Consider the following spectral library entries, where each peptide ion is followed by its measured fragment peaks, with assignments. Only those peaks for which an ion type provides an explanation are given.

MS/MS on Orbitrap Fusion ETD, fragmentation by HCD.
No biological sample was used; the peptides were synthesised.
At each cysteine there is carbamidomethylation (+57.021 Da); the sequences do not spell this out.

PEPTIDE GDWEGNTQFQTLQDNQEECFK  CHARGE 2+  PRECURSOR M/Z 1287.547
147.113,8 (y_1); 159.091,90 (Imm-W); 230.113,8 (int. TQ); 273.118,17 (int. GNT); 294.180,38 (y_2);
316.129,30 (int. WE); 341.121,22 (b_3-H2O); 359.131,33 (b_3); 373.151,7 (int. WEG); 401.179,9 (int. GNTQ);
454.211,80 (y_3); 460.187,15 (a_4); 470.168,16 (b_4-H2O); 488.180,23 (b_4); 545.197,8 (b_5);
565.248,16 (y_4-H2O); 583.253,67 (y_4); 712.296,64 (y_5); 742.281,29 (b_7-H2O); 743.264,30 (b_7-NH3);
760.289,35 (b_7); 823.325,20 (y_6-NH3); 840.351,34 (y_6); 870.339,21 (b_8-H2O); 871.323,43 (b_8-NH3);
888.349,16 (b_8); 954.394,93 (y_7); 1017.407,21 (b_9-H2O); 1018.393,24 (b_9-NH3); 1035.418,22 (b_9);
1069.422,100 (y_8); 1179.469,8 (y_9-H2O); 1180.451,41 (y_9-NH3); 1197.483,83 (y_9); 1310.568,54 (y_10);
1394.595,15 (y_11-NH3); 1411.617,89 (y_11); 1522.657,33 (y_12-NH3); 1539.665,25 (y_12); 1686.738,32 (y_13)
ID confidence: 0.99